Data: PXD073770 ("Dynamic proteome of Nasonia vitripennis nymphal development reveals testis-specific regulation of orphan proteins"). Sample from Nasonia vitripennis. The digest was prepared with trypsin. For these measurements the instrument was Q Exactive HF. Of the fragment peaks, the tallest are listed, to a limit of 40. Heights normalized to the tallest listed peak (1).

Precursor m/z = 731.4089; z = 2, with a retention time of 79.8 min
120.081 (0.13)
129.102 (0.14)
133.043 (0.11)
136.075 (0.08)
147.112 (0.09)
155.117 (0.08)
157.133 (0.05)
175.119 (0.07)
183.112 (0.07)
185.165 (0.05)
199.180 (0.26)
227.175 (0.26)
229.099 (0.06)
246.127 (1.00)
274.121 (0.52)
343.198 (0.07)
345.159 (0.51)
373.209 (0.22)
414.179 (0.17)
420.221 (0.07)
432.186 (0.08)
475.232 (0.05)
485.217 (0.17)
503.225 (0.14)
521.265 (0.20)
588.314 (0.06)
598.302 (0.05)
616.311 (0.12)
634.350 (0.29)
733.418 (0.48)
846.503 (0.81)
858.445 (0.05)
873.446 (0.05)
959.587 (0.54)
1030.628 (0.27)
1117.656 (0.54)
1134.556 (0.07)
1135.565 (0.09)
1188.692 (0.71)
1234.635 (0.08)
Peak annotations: a2 246.13, y8 846.50, y12 1188.69, y11 1117.66, y9 959.59, b2 274.12, b3 345.16, y7 733.42, y6 634.35, y10 1030.63, internal II-CO 199.18, internal II 227.18, y5 521.27, b4-H2O 414.18, b5-H2O 485.22, b5 503.23, b6 616.31, a1 133.04, b4 432.19, y1 175.12, y4 420.22, internal LASA 343.20, a6 588.31, b6-H2O 598.30, a5 475.23
Likeliest peptide: C(+57.02)LASAIIVITTSGR, firm, 99%
Error: +0.8 ppm
Intensity explained: 85%
Bonds covered: 10 of 13
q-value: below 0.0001
Neutral mass: 1460.803 Da
Residues the ladder does not order: C1-L2, T11-G13